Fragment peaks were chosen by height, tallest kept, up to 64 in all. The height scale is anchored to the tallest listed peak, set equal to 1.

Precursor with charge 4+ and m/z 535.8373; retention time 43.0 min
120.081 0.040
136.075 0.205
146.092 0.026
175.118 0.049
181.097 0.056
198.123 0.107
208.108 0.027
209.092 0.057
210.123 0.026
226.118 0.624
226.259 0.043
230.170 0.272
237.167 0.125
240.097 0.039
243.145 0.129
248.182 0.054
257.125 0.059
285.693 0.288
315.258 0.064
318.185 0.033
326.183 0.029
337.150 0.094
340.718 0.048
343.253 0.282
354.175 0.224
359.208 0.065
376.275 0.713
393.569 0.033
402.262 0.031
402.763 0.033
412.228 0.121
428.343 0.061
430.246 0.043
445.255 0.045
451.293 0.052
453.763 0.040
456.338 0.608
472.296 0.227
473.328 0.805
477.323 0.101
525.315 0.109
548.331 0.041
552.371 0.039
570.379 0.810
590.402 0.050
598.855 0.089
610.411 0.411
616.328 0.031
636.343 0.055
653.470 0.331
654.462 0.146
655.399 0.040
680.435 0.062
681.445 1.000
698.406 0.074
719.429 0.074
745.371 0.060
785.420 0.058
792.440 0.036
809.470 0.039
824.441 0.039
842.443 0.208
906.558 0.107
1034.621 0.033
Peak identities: 376.275 y1; 477.323 y2; 590.402 y3; 548.331 b5^2; 598.855 b6^2; 655.399 b7^2; 719.429 b8^2; 230.170 whole tag
ID: [TMT6plex]-HLK[TMT6plex]EETIQIITK[TMT6plex]
P(correct): 90%
Calculated monoisotopic mass: 2139.3236 Da
Backbone bonds with an ion: 7 of 11
Source protein: Ubiquitin carboxyl-terminal hydrolase 25 (USP25, Q9UHP3)
Taxon: Homo sapiens
Measured neutral mass: 2139.320 Da
Order not shown by the fragments: H1-E5

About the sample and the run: This sample is of Homo sapiens origin. Sample conditions: strain: SaOS-2; material: osteosarcoma cells; tmt mix: MST4 overexpression and empty vector control, three replicates each. Peptides were produced with trypsin as the protease. Instrument used: Orbitrap Fusion. Fragmentation used: HCD.